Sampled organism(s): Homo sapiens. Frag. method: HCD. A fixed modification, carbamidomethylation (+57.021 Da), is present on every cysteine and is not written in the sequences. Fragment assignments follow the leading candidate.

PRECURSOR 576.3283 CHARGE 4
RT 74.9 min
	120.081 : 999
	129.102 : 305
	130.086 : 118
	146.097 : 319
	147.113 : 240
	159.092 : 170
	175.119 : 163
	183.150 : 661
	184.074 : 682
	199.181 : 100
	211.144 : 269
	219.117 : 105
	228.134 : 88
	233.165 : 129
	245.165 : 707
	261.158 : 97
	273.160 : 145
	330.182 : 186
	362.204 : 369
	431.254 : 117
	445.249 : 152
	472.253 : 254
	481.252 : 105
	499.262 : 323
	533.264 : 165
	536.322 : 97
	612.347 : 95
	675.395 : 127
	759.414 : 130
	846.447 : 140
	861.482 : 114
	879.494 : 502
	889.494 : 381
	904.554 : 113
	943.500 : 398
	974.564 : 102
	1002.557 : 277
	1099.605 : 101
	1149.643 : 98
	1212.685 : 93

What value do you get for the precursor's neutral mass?
Result 2301.284 Da; calc: (m/z − 1.00728) × 4.

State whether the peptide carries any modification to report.
No modification to report.

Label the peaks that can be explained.
147.113 → y1
362.204 → y3
499.262 → y4
612.347 → y5
759.414 → y6
846.447 → y7
943.500 → y8
472.253 → y8^2+
211.144 → b2
889.494 → b7
445.249 → b7^2+
129.102 → y1-H2O
130.086 → y1-NH3
481.252 → y4-H2O
183.150 → a2
233.165 → internal IF-CO
261.158 → internal IF
120.081 → Imm-F

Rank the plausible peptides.
PIFFIRDPILFPSFIHSQK - strong

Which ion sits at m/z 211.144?
Identity of m/z 211.144: b2 - the first 2 residues (PI), charge 1+.